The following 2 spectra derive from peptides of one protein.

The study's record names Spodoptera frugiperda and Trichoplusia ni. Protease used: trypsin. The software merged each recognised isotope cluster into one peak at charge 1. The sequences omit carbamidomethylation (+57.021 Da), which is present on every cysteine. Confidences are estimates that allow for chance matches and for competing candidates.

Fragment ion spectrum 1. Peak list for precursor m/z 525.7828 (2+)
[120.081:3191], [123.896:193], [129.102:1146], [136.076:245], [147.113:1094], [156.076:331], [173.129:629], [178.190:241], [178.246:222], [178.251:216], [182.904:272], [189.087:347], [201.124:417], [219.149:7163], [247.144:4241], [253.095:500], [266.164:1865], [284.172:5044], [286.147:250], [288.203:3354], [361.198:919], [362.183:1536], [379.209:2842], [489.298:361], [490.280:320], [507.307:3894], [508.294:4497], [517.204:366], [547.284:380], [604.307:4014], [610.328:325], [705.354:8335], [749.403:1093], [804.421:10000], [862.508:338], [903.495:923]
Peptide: FVVTGGSDLR
Posterior probability: 99%
Not ruled out: n/a
Annotated peaks: 120.081 imm F | 173.129 int VT-CO | 201.124 int VT | 219.149 a2 | 247.144 b2 | 288.203 y2 | 547.284 y5 | 604.307 y6 | 705.354 y7 | 804.421 y8 | 903.495 y9

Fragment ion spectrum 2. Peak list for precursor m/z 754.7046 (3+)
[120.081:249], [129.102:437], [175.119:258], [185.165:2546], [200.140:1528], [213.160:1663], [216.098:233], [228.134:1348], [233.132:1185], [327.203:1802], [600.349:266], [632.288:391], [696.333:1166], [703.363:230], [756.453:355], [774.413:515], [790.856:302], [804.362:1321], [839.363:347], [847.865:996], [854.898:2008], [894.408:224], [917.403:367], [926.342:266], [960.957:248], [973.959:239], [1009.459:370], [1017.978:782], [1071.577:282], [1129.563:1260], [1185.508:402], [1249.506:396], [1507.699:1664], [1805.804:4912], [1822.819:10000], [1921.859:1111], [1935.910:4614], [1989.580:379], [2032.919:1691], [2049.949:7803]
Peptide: VLNINTTDFDEEDRAPERK
Posterior probability: 99%
Not ruled out: n/a
Annotated peaks: 120.081 imm F | 129.102 y1-H2O | 185.165 a2 | 200.140 int LN-CO | 213.160 b2 | 216.098 int NT | 228.134 int LN | 327.203 b3 | 600.349 y5 | 696.333 y11++ | 756.453 y6 | 804.362 y13++ | 854.898 y14++ | 1129.563 y9 | 1805.804 y15-NH3 | 1822.819 y15 | 1935.910 y16 | 2032.919 y17-NH3 | 2049.949 y17

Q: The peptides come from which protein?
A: non-specific serine/threonine protein kinase (LOC113494260, A0A7E5VJ51, Trichoplusia ni).

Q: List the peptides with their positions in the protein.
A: VLNINTTDFDEEDRAPERK (387-405), FVVTGGSDLR (1256-1265).

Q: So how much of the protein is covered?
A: The covered part amounts to 29 of 1368 residues (2%).